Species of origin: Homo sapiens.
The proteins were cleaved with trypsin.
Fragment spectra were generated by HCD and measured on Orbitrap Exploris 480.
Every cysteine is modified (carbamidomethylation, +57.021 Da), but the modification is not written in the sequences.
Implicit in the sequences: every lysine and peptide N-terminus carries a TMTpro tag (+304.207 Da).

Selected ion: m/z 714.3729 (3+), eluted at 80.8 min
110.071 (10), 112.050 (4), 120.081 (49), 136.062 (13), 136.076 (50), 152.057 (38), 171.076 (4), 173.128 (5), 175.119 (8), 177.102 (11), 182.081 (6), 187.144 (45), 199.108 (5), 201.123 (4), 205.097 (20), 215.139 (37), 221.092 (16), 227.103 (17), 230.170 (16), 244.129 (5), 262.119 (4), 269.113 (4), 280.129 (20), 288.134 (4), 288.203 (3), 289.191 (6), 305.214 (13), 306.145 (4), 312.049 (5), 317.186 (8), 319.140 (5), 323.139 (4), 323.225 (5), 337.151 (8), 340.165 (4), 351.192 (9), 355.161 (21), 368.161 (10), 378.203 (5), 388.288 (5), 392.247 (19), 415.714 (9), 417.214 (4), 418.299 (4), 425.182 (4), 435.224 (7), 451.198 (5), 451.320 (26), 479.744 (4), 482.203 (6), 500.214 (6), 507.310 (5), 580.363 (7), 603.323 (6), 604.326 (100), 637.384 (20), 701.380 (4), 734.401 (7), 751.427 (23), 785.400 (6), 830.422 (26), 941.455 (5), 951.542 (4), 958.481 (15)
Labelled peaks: 451.320 is y1, 580.363 is y2, 637.384 is y3, 751.427 is y4, 951.542 is y6, 392.247 is b1, 604.326 is b3, 701.380 is b4, 830.422 is b5, 958.481 is b6, 734.401 is y4-NH3, 941.455 is b6-NH3, 337.151 is int PEQ-H2O, 355.161 is int PEQ, 305.214 is whole tag
Candidate: SPDPEQMTSINGEK
How sure: confident, 99%
Modified residues: only the fixed ones
Elemental formula: C78[13C]14H151N19[15N]4O32S
Theoretical neutral mass: 2140.0967 Da
Precursor error: +0.1 ppm
Backbone bonds with an ion: 10 of 13
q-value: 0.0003
Source protein: Unconventional myosin-XVIIIb (MYO18B, Q8IUG5)
Residues: 114-127
Observed mass: 2140.097 Da